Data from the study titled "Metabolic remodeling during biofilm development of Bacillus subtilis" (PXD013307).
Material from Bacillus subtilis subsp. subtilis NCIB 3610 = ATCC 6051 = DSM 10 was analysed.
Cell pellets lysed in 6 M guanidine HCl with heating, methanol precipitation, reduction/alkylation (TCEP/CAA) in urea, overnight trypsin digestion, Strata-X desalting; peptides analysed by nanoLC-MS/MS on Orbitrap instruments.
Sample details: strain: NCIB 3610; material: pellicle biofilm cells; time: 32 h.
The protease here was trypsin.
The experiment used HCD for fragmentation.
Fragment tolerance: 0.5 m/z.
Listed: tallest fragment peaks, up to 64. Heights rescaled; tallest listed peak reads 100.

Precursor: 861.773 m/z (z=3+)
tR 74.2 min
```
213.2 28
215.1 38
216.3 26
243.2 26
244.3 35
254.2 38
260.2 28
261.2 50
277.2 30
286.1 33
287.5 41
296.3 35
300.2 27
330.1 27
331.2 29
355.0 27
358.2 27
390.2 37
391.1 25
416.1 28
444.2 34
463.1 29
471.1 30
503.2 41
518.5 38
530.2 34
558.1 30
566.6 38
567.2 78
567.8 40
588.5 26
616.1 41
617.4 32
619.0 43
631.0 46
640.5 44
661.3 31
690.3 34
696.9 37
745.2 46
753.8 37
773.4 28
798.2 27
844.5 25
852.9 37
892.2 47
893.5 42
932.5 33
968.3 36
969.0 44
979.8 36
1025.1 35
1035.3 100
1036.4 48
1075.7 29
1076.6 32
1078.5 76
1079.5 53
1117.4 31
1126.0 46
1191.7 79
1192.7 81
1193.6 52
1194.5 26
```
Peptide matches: {"RYQELDDDPFILSVFELLENK": "99%"}
Mods: none
Elemental formula: C118H179N27O38
Bonds covered: 11 of 20
Organism: Bacillus subtilis
Stretches of unproven order: R1-L5, P9-F10, S13-V14, N20-K21
Peak assignments:
```
213.2 28 <?>
215.1 38 <?>
216.3 26 <?>
243.2 26 <y2-18 or y4-18^2>
244.3 35 <?>
254.2 38 <?>
260.2 28 <?>
261.2 50 <y2>
277.2 30 <?>
286.1 33 <?>
287.5 41 <?>
296.3 35 <?>
300.2 27 <?>
330.1 27 <?>
331.2 29 <?>
355.0 27 <?>
358.2 27 <?>
390.2 37 <y3>
391.1 25 <?>
416.1 28 <?>
444.2 34 <?>
463.1 29 <?>
471.1 30 <?>
503.2 41 <y4>
518.5 38 <?>
530.2 34 <?>
558.1 30 <?>
566.6 38 <?>
567.2 78 <?>
567.8 40 <?>
588.5 26 <?>
616.1 41 <y5>
617.4 32 <?>
619.0 43 <?>
631.0 46 <?>
640.5 44 <b10^2>
661.3 31 <?>
690.3 34 <b5>
696.9 37 <b11^2>
745.2 46 <y6>
753.8 37 <b12^2>
773.4 28 <?>
798.2 27 <?>
844.5 25 <?>
852.9 37 <?>
892.2 47 <y7>
893.5 42 <?>
932.5 33 <?>
968.3 36 <?>
969.0 44 <?>
979.8 36 <?>
1025.1 35 <?>
1035.3 100 <b8>
1036.4 48 <b8+i>
1075.7 29 <?>
1076.6 32 <?>
1078.5 76 <y9>
1079.5 53 <y9+i>
1117.4 31 <?>
1126.0 46 <?>
1191.7 79 <y10>
1192.7 81 <?>
1193.6 52 <?>
1194.5 26 <?>
```